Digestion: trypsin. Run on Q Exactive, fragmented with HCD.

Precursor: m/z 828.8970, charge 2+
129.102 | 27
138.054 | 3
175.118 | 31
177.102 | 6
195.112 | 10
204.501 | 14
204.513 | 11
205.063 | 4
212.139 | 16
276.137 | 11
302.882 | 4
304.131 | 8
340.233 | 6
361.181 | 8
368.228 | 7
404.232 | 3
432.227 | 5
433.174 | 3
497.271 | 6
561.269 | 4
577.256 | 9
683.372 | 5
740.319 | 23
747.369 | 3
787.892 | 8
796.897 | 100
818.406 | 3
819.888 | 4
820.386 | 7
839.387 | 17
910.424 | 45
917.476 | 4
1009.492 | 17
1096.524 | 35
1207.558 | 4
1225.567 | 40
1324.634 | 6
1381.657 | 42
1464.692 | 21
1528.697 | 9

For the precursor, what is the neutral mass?
The expression (m/z − 1.00728) × 2 evaluates to 1655.779 Da.

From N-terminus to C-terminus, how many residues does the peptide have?
Peptide length = 15 residues.

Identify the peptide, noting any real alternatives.
KM(ox)GVQ(deam)SVAVYSEADR - secure

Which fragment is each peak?
| m/z | ion |
|---|---|
| 175.118 | y1 |
| 205.063 | internal M(ox)G |
| 212.139 | b2-64 |
| 276.137 | b2 |
| 304.131 | internal M(ox)GV |
| 361.181 | y3 |
| 368.228 | b4-64 |
| 404.232 | a4 |
| 432.227 | b4 |
| 433.174 | internal M(ox)GVQ(deam) |
| 497.271 | b5-64 |
| 561.269 | b5 |
| 577.256 | y5 |
| 683.372 | b7-64 |
| 740.319 | y6 |
| 747.369 | b7 |
| 796.897 | p-64^2 |
| 818.406 | b8 |
| 819.888 | p-18^2 |
| 820.386 | p-17^2 |
| 839.387 | y7 |
| 910.424 | y8 |
| 917.476 | b9 |
| 1009.492 | y9 |
| 1096.524 | y10 |
| 1207.558 | y11-18 |
| 1225.567 | y11 |
| 1324.634 | y12 |
| 1381.657 | y13 |
| 1464.692 | y14-64 |
| 1528.697 | y14 |

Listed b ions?
b2, b4, b5, b7, b8 and b9.

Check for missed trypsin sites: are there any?
1; cleavage was missed after K1.